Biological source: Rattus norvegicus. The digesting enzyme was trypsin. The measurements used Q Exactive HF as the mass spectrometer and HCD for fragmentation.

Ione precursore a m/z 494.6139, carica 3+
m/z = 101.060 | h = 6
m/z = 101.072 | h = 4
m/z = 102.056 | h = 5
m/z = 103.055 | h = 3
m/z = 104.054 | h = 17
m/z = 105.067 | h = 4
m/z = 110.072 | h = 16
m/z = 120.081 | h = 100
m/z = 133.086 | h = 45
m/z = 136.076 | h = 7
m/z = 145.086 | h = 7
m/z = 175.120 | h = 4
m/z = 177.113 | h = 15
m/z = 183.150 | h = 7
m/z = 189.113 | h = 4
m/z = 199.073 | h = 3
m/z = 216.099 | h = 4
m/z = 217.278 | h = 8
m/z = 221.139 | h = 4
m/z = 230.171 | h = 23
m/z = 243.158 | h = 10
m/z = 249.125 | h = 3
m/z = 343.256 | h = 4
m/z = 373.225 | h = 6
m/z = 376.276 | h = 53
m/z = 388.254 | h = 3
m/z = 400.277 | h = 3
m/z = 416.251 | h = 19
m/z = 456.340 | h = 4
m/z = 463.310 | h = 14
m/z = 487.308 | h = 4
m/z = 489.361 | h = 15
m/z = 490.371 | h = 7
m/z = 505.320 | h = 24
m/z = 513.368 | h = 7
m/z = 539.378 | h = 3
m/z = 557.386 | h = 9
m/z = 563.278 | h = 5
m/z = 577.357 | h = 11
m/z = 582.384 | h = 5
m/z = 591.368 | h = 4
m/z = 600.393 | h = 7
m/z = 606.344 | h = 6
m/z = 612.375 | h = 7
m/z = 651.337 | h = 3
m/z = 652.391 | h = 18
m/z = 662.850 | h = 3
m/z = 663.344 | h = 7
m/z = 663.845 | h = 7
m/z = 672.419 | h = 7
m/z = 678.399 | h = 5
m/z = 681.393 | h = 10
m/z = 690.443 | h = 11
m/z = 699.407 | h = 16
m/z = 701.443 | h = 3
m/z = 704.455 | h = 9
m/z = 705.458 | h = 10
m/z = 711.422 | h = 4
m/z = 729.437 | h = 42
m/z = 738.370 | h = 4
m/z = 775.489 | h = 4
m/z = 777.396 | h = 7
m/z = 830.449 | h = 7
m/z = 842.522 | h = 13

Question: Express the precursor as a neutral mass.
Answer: Multiplying (m/z − 1.00728) by 3 gives a neutral mass of 1480.820 Da.

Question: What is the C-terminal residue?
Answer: Lysine, written K.

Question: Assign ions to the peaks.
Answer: 376.276: y1 +K(tmt), 505.320: y2 +E, 652.391: y3 +F, 416.251: b1 +(tmt)-W, 612.375: b3 +PV, 699.407: b4 +S, 830.449: b5 +M, 487.308: y2-H2O, 681.393: b4-H2O, 388.254: a1, 102.056: imm E, 104.054: imm M, 120.081: imm F, 230.171: whole tag

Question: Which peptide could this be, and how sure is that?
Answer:
#1 (tmt)-WPVSMFEK(tmt): 99%